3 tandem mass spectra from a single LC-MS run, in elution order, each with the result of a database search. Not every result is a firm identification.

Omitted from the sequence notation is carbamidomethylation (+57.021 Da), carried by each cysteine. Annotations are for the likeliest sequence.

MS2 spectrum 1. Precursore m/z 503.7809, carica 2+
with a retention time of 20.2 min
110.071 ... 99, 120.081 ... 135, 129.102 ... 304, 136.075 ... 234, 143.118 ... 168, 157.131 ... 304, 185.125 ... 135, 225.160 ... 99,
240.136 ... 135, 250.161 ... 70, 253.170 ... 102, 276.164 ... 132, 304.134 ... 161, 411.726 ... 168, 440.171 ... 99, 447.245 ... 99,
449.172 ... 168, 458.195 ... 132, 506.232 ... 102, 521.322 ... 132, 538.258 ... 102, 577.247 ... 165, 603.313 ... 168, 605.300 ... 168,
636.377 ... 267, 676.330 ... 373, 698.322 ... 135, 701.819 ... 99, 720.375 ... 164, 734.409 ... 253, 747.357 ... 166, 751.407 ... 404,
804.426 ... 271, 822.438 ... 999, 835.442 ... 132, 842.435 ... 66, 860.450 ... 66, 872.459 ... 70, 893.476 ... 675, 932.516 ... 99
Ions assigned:
120.081: immonium F
129.102: y1-H2O
157.131: a2
411.726: y7^2+
447.245: y8^2+
449.172: ADDF internal
506.232: DDFK internal
636.377: y5
751.407: y6
804.426: y7-H2O
822.438: y7
842.435: b8-H2O
860.450: b8
893.476: y8
Hits:
1. LAADDFKVK - moderate

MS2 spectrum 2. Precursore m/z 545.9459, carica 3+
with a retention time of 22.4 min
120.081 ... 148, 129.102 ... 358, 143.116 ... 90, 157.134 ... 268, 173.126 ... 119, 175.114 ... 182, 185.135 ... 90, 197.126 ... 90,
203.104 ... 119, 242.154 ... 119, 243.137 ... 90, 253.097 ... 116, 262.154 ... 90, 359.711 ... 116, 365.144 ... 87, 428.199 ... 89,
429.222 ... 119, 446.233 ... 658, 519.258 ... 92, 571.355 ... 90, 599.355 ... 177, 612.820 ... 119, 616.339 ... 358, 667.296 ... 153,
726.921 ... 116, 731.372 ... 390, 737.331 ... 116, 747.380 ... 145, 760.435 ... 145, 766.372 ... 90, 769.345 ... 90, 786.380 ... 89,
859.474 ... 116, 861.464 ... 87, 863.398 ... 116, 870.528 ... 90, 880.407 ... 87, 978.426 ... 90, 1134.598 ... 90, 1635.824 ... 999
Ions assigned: -
Hits: unknown

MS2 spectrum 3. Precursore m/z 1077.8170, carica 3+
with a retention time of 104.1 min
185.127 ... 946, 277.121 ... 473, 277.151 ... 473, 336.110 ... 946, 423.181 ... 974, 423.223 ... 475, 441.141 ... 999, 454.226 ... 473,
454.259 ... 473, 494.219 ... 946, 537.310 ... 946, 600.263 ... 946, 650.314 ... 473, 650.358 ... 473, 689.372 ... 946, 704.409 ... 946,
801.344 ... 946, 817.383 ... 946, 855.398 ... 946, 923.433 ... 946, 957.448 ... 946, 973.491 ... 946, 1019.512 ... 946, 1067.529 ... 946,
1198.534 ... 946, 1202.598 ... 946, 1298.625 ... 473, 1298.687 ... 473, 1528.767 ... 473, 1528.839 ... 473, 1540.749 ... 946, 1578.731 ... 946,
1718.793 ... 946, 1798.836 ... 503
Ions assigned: -
Hits: no peptide assigned

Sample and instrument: This sample is of Cyprinus carpio origin. Sample details: material: skin mucus; treatment: Ichthyophthirius multifiliis exposure by cohabitation; time: 9 days post-exposure; group: exposed 9 days. Digestion enzyme: trypsin. What were the spectra measured on? TripleTOF 5600.